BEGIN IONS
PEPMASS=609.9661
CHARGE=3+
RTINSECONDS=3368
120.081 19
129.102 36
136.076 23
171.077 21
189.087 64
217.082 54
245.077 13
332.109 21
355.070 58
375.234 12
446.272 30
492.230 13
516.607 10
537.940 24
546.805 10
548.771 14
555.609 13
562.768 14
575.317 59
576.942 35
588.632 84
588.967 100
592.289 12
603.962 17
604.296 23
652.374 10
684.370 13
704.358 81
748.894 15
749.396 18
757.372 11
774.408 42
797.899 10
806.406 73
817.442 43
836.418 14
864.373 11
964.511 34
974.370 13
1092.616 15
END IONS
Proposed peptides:
* SEDEM[Oxidation]KKFLEEATRV	almost certain
Mods: oxidation on M5; Elemental formula: C77H126N20O29S; Calculated monoisotopic mass: 1826.8720 Da; Mass error: +2.4 ppm; Cleavages seen: 10 of 14; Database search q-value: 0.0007; Protein's organism: Homo sapiens; Measured neutral mass: 1826.876 Da; Residues whose order the peaks leave open: S1-E2, M5-K6, T13-V15
Interpreted peaks: 120.081 = Imm-F, 189.087 = a2, 217.082 = b2, 245.077 = int(ED), 332.109 = b3, 375.234 = y3, 446.272 = y4, 537.940 = y13+++, 546.805 = y9++, 562.768 = b9++, 575.317 = y5, 588.632 = precursor-CH4SO+++, 588.967 = precursor-CH4SO+++ M+1, 603.962 = precursor-H2O+++, 604.296 = precursor-NH3+++, 652.374 = y11-CH4SO++, 684.370 = y11++, 704.358 = y6, 748.894 = y12++, 749.396 = y12++ M+1, 774.408 = y13-CH4SO++, 797.899 = y13-NH3++, 806.406 = y13++, 817.442 = y7, 864.373 = b7, 964.511 = y8

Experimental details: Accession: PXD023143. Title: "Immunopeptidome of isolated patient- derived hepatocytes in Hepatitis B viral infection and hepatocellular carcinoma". The sample was taken from Homo sapiens. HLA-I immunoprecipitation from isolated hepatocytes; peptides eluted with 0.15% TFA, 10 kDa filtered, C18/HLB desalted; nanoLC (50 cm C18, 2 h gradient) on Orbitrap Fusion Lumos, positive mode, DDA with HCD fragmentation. The sample: extract: HLA-I bound peptides (immunoprecipitation). Digestion enzyme: none used. Which instrument and fragmentation? Orbitrap Fusion Lumos and HCD.